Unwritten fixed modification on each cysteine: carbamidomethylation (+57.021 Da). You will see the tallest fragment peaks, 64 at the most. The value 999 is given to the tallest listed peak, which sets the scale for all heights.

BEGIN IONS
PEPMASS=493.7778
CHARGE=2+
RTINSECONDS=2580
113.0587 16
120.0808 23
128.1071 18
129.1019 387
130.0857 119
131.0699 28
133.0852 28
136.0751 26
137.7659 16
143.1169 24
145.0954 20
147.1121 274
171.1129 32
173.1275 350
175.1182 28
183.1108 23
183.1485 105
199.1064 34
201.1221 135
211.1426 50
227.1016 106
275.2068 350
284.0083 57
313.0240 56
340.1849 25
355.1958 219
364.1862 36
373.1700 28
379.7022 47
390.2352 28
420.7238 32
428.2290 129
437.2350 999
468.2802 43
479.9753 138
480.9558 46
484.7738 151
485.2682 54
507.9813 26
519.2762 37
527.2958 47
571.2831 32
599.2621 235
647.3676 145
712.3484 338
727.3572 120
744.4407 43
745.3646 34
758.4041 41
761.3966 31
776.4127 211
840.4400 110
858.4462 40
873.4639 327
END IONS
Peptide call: LPEKEDKK (confidence 99%)
PTMs: none; Mass error: -3.4 ppm; Explained intensity: 78%; Backbone bonds with an ion: 7 of 7; Organism: Homo sapiens
Ion assignments:
  147.1121 y1
  275.2068 y2
  390.2352 y3
  519.2762 y4
  647.3676 y5
  776.4127 y6
  873.4639 y7
  437.2350 y7(2+)
  211.1426 b2
  340.1849 b3
  468.2802 b4
  712.3484 b6
  840.4400 b7
  420.7238 b7(2+)
  129.1019 y1-H2O
  130.0857 y1-NH3
  758.4041 y6-H2O
  379.7022 y6-H2O(2+)
  428.2290 y7-H2O(2+)
  183.1485 a2
  484.7738 p-H2O(2+)
  485.2682 p-NH3(2+)
  199.1064 internal-PE-CO
  227.1016 internal-PE
  355.1958 internal-PEK
  373.1700 internal-KED
  599.2621 internal-PEKED
  727.3572 internal-PEKEDK

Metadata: Sampled organism(s): Homo sapiens. Note that fragmentation was by HCD.